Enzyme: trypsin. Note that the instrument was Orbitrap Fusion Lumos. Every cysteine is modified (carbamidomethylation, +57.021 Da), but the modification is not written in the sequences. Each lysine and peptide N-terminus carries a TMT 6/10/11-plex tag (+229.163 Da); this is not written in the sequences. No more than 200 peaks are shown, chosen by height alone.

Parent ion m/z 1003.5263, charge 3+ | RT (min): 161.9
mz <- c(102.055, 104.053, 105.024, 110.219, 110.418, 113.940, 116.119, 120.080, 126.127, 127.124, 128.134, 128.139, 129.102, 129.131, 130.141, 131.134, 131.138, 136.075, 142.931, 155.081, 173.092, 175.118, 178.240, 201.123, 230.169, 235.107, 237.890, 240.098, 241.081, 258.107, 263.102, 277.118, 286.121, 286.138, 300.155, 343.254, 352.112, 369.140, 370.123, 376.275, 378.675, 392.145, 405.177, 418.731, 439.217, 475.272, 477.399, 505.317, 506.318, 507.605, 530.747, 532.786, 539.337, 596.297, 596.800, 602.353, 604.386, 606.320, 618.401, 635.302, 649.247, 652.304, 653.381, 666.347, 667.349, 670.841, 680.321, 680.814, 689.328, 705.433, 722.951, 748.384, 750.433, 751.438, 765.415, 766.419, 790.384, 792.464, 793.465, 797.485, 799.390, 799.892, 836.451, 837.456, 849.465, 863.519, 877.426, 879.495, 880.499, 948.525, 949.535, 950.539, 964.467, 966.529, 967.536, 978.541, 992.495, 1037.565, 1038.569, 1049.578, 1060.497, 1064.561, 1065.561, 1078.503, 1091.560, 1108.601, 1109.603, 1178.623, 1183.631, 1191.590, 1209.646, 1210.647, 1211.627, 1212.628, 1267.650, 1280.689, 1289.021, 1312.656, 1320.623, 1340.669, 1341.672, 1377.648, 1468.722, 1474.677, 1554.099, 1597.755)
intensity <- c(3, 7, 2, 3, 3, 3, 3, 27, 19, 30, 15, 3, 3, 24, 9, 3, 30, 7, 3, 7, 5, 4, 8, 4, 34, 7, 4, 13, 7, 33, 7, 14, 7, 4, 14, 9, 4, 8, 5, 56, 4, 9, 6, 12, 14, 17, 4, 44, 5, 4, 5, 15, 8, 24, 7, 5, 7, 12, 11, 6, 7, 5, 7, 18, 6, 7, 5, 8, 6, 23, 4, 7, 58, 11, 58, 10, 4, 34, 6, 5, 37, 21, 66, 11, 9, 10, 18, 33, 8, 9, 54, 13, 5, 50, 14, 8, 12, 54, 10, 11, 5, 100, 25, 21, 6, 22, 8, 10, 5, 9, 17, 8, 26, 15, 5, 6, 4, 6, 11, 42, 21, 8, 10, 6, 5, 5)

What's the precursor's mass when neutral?
Computed: 3007.557 Da. Method: (m/z − 1.00728) × 3.

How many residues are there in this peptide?
Residue count: 24.

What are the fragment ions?
- y1, 376.28
- y2, 539.34
- y3, 653.38
- y4, 750.43
- y5, 863.52
- y6, 978.54
- y7, 1049.58
- y8, 1178.62
- b4, 635.30
- b5, 748.38
- b6, 877.43
- b7, 964.47
- b8, 1078.50
- b9, 1191.59
- b10, 1320.62
- b11, 1377.65
- y14-NH3++, 836.45
- b8-H2O, 1060.50
- internal LEG, 300.16
- imm(E), 102.06
- imm(Y), 136.08
- intact tag, 230.17
- reporter ion, 126.13
- reporter ion, 127.12
- reporter ion, 128.13
- reporter ion, 128.14
- reporter ion, 129.13
- reporter ion, 130.14
- reporter ion, 131.13
- reporter ion, 131.14
- y4 13C, 751.44

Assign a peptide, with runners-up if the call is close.
SACSLESNLEGLAGVLEADLPNYK
Confidence: probable, 95%
Likely co-fragmented peptide: LCYVALDFEQEMATAASSSSLEK, 3+, precursor 1003.50. Ions: y2 505.32, y3 618.40, b3 666.35, y4 705.43, b4 765.42, y5 792.46, y6 879.50, b6 949.54, y7 966.53, y8 1037.57, b7 1064.56, y9 1108.60, y10 1209.65, b8 1211.63, y11 1280.69, b9 1340.67, b10 1468.72